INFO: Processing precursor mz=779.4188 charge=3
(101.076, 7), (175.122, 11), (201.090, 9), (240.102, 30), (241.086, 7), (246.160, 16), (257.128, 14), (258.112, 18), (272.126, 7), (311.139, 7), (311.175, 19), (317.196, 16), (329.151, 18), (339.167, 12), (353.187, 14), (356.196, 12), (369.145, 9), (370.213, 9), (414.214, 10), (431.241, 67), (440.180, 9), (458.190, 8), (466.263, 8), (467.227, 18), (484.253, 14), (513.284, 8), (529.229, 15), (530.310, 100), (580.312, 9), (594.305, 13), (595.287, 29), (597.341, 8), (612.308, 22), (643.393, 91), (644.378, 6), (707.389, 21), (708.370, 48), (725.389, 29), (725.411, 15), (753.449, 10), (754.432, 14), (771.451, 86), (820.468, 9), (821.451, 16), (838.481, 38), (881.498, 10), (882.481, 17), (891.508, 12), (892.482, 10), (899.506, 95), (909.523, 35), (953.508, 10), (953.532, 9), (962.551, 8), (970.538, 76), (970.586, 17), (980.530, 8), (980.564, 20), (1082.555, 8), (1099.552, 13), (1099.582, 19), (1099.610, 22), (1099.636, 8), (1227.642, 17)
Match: QGGIQQLLAAEQEAQQIVNAAR
Confidence: 99%
Theoretical neutral mass: 2335.2244 Da
Intensity explained: 84%
Cleavages seen: 18 of 21
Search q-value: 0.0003
Observed mass: 2335.235 Da
Order not fixed by the main ion series: Q1-I4
Peak annotations: 175.122 is y1 | 246.160 is y2 | 317.196 is y3 | 431.241 is y4 | 530.310 is y5 | 643.393 is y6 | 771.451 is y7 | 899.506 is y8 | 970.538 is y9 | 1099.582 is y10 | 1227.642 is y11 | 356.196 is b4 | 484.253 is b5 | 612.308 is b6 | 725.389 is b7 | 838.481 is b8 | 909.523 is b9 | 980.564 is b10 | 414.214 is y4-NH3 | 513.284 is y5-NH3 | 754.432 is y7-NH3 | 882.481 is y8-NH3 | 953.508 is y9-NH3 | 1082.555 is y10-NH3 | 339.167 is b4-NH3 | 467.227 is b5-NH3 | 594.305 is b6-H2O | 595.287 is b6-NH3 | 707.389 is b7-H2O | 708.370 is b7-NH3 | 820.468 is b8-H2O | 821.451 is b8-NH3 | 891.508 is b9-H2O | 892.482 is b9-NH3 | 962.551 is b10-H2O | 201.090 is internal-AE | 240.102 is internal-EQ-H2O | 257.128 is internal-QQ | 258.112 is internal-EQ | 272.126 is internal-AAE | 311.139 is internal-AEQ-H2O | 329.151 is internal-AEQ | 370.213 is internal-IQQ | 458.190 is internal-AEQE

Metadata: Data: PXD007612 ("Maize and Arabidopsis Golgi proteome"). Organisms in this study: Arabidopsis thaliana and Zea mays. Cleaved with trypsin. Acquired on TripleTOF 5600.